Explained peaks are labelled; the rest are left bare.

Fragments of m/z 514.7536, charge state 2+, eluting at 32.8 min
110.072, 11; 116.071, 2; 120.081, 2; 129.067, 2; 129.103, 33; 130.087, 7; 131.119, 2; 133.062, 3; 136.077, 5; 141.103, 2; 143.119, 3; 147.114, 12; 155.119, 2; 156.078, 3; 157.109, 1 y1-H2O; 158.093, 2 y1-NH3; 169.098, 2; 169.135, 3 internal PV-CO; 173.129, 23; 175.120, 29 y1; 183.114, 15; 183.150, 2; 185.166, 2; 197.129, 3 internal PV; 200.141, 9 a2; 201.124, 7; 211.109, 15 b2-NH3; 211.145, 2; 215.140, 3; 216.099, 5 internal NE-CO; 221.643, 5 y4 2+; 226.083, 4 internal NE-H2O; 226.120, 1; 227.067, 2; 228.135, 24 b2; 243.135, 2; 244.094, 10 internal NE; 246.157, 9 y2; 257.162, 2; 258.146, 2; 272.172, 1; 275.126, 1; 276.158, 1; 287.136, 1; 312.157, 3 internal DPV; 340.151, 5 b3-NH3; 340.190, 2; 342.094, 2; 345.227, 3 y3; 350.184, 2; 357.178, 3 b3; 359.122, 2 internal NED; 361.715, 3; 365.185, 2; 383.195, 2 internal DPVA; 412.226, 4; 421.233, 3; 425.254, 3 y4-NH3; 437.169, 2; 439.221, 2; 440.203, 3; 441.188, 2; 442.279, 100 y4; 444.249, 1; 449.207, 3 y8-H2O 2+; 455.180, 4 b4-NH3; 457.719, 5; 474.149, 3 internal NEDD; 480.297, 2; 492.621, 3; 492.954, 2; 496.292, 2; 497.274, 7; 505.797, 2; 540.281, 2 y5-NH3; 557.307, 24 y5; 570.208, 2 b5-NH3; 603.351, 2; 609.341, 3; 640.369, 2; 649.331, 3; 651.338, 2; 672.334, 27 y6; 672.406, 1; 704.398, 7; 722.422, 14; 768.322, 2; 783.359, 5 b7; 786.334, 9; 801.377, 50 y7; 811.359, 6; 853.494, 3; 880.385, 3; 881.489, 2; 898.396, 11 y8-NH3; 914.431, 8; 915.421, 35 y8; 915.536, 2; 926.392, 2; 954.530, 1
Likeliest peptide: LNEDDPVAR - secure, 99%
Modified residues: none; Theoretical neutral mass: 1027.4934 Da; Share of listed intensity explained: 59%; Bond coverage: 8 of 8; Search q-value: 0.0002; Order taken from the database: none

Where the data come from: Cleavage enzyme: trypsin. Peptides were fragmented with HCD and the spectra were recorded on Orbitrap Fusion.